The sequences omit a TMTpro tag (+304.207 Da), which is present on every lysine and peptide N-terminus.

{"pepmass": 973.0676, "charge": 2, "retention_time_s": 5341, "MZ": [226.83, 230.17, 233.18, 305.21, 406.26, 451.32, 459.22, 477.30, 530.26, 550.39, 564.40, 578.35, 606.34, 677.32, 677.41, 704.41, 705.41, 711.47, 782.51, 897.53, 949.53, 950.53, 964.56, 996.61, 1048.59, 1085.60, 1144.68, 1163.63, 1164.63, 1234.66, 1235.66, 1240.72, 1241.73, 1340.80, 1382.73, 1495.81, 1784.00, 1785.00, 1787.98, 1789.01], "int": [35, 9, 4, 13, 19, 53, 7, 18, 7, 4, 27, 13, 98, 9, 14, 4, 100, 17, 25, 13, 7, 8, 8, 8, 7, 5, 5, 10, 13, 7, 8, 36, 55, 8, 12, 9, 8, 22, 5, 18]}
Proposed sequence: TAEVPFVDAFIK
Conf.: 99%
Elemental formula: C80[13C]14H147N15[15N]4O24; Error: -0.6 ppm; Cleavages seen: 10 of 11; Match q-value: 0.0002; Source protein: Ribosome maturation factor RimM (rimM, Q6ML96); Position in protein: 143-154; Observed mass: 1944.121 Da; Residues whose order the peaks leave open: P5-F6
Matched peaks:
- tag ion, 305.21
- b1+, 406.26
- y1+, 451.32
- int. PFVD, 459.22
- b2+, 477.30
- int. PFVDA, 530.26
- y2+, 564.40
- a3+, 578.35
- b3+, 606.34
- int. PFVDAF, 677.32
- a4+, 677.41
- b4+, 705.41
- y3+, 711.47
- y4+, 782.51
- y5+, 897.53
- b6+, 949.53
- b6+ 13C, 950.53
- prec-NH3++, 964.56
- y6+, 996.61
- b7+, 1048.59
- b8+, 1163.63
- b8+ 13C, 1164.63
- b9+, 1234.66
- b9+ 13C, 1235.66
- y8+, 1240.72

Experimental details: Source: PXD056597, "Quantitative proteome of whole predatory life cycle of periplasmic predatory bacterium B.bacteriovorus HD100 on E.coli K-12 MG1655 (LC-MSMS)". Organism(s): Bdellovibrio bacteriovorus HD100. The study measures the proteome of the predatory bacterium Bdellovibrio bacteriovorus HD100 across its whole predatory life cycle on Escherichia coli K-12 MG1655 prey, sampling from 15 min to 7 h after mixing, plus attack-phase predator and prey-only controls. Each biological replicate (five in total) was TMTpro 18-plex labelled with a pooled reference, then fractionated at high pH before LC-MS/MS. Conditions of this sample: strain: HD100 and K-12 MG1655; material: cell pellet; genotype: wild type; medium: Ca/HEPES buffer. The digestion used trypsin. Acquisition instrument: Orbitrap Fusion Lumos.